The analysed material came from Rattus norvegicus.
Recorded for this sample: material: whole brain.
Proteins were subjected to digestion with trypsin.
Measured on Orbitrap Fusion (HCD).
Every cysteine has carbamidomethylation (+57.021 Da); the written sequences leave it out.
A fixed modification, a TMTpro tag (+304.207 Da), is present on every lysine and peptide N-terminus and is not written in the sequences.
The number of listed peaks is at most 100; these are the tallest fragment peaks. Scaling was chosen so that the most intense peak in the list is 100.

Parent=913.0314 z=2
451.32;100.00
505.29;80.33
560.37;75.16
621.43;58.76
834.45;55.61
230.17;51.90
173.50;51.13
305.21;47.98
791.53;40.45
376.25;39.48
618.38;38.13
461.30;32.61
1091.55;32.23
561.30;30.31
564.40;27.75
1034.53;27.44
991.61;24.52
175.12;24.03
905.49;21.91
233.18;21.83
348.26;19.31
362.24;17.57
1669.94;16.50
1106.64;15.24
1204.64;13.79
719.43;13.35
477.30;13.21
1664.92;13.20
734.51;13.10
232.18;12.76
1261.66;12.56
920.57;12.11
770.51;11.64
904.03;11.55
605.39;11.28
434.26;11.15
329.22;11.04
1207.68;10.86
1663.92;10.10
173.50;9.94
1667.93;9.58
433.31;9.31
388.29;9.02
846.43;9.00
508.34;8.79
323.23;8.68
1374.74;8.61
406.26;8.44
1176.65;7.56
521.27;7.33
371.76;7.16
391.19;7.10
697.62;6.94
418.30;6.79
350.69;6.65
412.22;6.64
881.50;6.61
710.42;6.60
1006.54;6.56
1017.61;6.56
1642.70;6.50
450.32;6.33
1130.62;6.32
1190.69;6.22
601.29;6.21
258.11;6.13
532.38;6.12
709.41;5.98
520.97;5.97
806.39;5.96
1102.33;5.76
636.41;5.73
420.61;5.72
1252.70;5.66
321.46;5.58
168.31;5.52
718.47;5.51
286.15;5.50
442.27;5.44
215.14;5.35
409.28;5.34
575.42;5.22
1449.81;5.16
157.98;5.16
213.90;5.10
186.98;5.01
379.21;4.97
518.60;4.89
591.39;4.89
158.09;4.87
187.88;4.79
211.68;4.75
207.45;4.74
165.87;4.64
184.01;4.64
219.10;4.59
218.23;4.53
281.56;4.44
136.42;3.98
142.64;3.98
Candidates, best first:
1. AEITDAEGLGLK (confidence 99%)
PTMs: only the fixed ones
Elemental formula: C68[13C]14H139N15[15N]4O26
Backbone bonds with an ion: 11 of 11
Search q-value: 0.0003
Neutral mass: 1824.048 Da
Peaks accounted for:
215.14 → internal IT
258.11 → internal AEG
305.21 → tag ion
348.26 → a1
376.25 → b1
433.31 → y1-H2O
451.32 → y1
477.30 → a2
505.29 → b2
564.40 → y2
618.38 → b3
621.43 → y3
719.43 → b4
734.51 → y4
791.53 → y5
834.45 → b5
904.03 → prec-H2O++
905.49 → b6
920.57 → y6
991.61 → y7
1006.54 → a7
1034.53 → b7
1091.55 → b8
1106.64 → y8
1176.65 → a9
1204.64 → b9
1207.68 → y9
1261.66 → b10
1374.74 → b11
1449.81 → y11